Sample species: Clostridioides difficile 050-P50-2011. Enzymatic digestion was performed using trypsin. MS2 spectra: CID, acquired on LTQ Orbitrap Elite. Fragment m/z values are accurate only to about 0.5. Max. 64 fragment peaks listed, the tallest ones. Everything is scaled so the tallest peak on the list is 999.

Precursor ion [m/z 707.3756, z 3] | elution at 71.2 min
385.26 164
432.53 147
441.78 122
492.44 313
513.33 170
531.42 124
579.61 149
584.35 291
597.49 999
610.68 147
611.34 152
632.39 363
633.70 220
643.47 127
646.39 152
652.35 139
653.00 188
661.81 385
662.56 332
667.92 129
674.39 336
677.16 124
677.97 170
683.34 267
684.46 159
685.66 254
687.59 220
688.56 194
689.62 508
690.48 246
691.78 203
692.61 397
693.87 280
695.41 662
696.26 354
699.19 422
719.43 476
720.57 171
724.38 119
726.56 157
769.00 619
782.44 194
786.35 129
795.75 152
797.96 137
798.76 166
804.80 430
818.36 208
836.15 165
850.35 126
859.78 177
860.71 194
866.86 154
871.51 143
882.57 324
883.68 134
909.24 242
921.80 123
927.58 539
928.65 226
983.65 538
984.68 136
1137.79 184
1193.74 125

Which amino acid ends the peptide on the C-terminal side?
K, lysine.

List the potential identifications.
GLDVQATLEPITYSTVDVAK, probability 0.99

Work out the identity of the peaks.
- y11²⁺, 597.49
- y14²⁺, 769.00
- b9, 927.58
- y9, 983.65
- y7, 719.43
- y15²⁺, 804.80
- b13-H2O²⁺, 692.61
- y12²⁺, 661.81
- y6, 632.39
- y8, 882.57
- y9²⁺, 492.44
- b6, 584.35
- b9 M+1, 928.65
- b11, 1137.79
- y7 M+1, 720.57
- b16-H2O²⁺, 836.15
- b4, 385.26
- b15²⁺ or y15-H2O²⁺, 795.75
- y4, 432.53
- y9 M+1, 984.68
- y8 M+1, 883.68
- y11, 1193.74
- y5, 531.42

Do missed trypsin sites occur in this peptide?
No, none.